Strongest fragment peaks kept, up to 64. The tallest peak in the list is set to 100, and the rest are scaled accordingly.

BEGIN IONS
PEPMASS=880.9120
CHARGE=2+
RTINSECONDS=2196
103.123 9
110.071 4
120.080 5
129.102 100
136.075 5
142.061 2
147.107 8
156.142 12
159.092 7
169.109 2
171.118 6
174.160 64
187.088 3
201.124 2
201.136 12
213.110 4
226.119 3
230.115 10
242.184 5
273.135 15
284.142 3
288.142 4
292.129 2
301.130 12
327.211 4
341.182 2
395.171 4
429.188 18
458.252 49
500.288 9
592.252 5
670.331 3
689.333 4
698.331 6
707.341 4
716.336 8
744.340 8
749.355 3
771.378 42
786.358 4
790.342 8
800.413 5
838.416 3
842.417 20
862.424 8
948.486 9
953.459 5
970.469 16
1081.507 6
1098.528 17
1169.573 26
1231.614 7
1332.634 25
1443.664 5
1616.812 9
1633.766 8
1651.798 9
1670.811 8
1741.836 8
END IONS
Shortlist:
#1 NWQYAQQAPTDPWR (prob. 0.99)
Formula: C80H109N23O23
Mass error: +1.6 ppm
Share of listed intensity explained: 40%
Residues whose order the peaks leave open: N1-W2, P9-D11, P12-R14
What each peak is: 136.075 is immonium Y, 159.092 is immonium W, 273.135 is a2, 284.142 is int(PW), 292.129 is int(QY), 301.130 is b2, 429.188 is b3, 458.252 is y3, 592.252 is b4, 771.378 is y6, 842.417 is y7, 970.469 is y8, 1081.507 is y9-NH3, 1098.528 is y9, 1169.573 is y10, 1332.634 is y11, 1443.664 is y12-NH3

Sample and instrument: Peptides were produced with trypsin as the protease.